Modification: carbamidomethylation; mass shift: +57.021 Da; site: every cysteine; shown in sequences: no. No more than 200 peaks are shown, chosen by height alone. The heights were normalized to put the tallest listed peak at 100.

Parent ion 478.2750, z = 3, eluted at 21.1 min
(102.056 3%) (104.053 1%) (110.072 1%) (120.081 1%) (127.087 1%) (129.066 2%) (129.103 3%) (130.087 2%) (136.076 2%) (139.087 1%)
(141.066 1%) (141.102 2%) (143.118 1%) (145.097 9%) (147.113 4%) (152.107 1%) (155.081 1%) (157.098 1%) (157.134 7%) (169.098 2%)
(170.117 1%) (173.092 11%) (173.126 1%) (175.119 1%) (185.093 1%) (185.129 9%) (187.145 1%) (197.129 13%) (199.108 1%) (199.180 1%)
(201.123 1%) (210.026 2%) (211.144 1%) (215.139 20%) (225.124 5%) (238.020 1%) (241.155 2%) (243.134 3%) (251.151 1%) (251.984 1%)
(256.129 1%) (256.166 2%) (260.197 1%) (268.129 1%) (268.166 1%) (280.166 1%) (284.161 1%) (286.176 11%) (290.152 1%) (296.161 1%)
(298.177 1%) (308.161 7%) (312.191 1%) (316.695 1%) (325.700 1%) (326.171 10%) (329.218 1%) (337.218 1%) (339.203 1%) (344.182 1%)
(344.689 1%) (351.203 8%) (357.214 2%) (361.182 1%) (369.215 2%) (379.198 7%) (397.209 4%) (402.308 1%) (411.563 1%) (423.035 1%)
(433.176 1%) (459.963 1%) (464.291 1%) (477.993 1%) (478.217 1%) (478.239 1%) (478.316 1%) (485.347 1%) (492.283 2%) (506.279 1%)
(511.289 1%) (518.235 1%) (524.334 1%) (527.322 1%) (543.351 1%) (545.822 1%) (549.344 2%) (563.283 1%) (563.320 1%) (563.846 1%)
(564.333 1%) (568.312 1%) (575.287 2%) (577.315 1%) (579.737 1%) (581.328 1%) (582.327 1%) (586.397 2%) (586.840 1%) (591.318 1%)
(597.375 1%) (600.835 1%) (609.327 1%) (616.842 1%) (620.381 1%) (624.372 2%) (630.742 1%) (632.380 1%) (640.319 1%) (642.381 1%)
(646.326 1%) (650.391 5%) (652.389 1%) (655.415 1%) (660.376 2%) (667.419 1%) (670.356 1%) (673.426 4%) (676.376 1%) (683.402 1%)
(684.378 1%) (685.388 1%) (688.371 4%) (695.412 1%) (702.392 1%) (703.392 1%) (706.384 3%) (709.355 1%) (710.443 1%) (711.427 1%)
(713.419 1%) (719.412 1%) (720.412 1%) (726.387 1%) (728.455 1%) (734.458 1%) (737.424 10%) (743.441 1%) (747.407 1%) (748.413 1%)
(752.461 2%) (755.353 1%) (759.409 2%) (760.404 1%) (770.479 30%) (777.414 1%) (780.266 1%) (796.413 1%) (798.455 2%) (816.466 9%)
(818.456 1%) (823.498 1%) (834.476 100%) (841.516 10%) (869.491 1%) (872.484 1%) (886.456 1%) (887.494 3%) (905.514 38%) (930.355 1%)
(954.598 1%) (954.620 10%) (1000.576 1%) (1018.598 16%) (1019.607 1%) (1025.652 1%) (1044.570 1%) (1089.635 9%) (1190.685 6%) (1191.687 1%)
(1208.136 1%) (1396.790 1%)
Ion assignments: y_7 834.476; y_8 905.514; y_7-CH4SO 770.479; a_2 215.139; y_9 1018.598; internal TA 173.092; internal LTA 286.176; y_8-CH4SO 841.516; y_6 737.424; b_3-H2O 326.171; internal AL 185.129; internal TA-CO 145.097; y_7-H2O 816.466; y_10 1089.635; internal AL-CO 157.134; y_11 1190.685; b_2-H2O 225.124; y_5 650.391; y_6-CH4SO 673.426; internal PSTM(ox)K(me)I 688.371; y_1 147.113; b_4-H2O 397.209; b_2 243.134; y_1-H2O 129.103; a_1 102.056; internal TALA 357.214; internal AP-CO 141.102; y_5-CH4SO 586.397; internal PSTM(ox)K(me) 575.287; y_6^2 369.215; y_1-NH3 130.087; internal ALA 256.166; y_4 549.344; internal AP 169.098; internal PS 185.093; y_6-H2O 719.412; internal LTA-H2O 268.166; y_9-CH4SO 954.598; y_3 402.308; y_4-CH4SO 485.347; internal PS-CO 157.098; internal TA-H2O 155.081; b_6-H2O 581.328; y_2 260.197; b_3 344.182; internal M(ox)K(me) 290.152; y_11 iso1 1191.687; immonium M 104.053; y_5^2 325.700; internal PSTM(ox) 433.176; internal APS 256.129; y_5-H2O^2 316.695; y_5-H2O 632.380; y_6-CH4SO^2 337.218; y_9 iso1 1019.607; y_11-H2O^2 586.840; b_6-H2O iso1 582.327; y_12^2 652.389; y_6-H2O iso1 720.412
Sequences that fit:
#1 ELTALAPSTM(ox)K(me)IK	90%
Molecular formula: C63H113N15O20S; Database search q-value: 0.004; Order not fixed by the main ion series: none

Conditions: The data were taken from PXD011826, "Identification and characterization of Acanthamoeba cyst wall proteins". Sample species: Acanthamoeba castellanii str. Neff. Sample conditions: strain: Neff; material: purified mature cyst walls. The digestion used trypsin.